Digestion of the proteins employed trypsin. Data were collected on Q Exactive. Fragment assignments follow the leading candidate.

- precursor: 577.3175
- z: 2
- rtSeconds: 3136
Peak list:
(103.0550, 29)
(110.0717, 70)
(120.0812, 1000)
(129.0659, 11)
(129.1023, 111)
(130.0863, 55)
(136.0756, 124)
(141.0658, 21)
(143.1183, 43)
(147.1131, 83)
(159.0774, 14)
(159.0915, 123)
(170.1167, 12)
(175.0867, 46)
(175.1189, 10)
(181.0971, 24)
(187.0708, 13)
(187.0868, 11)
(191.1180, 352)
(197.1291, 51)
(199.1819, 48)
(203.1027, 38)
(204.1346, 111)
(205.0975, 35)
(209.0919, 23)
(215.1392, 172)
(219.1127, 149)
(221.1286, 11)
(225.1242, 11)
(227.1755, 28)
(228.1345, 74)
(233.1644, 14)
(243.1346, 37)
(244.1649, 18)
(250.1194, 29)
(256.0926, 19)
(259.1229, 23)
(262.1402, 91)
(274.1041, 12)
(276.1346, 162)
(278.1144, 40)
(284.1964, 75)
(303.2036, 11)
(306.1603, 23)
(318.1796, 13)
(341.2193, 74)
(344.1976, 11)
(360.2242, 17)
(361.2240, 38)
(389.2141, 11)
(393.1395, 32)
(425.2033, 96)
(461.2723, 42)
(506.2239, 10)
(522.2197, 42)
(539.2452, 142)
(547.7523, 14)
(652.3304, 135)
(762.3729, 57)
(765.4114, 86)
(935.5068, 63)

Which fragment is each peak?
y1 147.1131
y2 262.1402
y3 425.2033
y4 539.2452
y5 652.3304
y6 765.4114
b2 219.1127
b3 276.1346
b4 389.2141
y1-H2O 129.1023
y1-NH3 130.0863
y4-NH3 522.2197
a2 191.1180
a4 361.2240
internal LI-CO 199.1819
internal FG 205.0975
internal LI 227.1755
internal IN 228.1345
internal NY-CO 250.1194
internal NY 278.1144
internal GLI 284.1964
internal FGL 318.1796
internal IIN 341.2193
internal NYD 393.1395
internal INYD 506.2239
imm. F 120.0812
imm. Y 136.0756

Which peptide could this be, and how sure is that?
AFGLIINYDK - 99%
Another precursor seems to contribute: ELFWDTGVGK/2 at m/z 576.29, with y2 204.1346, b2 243.1346, y3 303.2036, y4 360.2242, y5 461.2723, y7 762.3729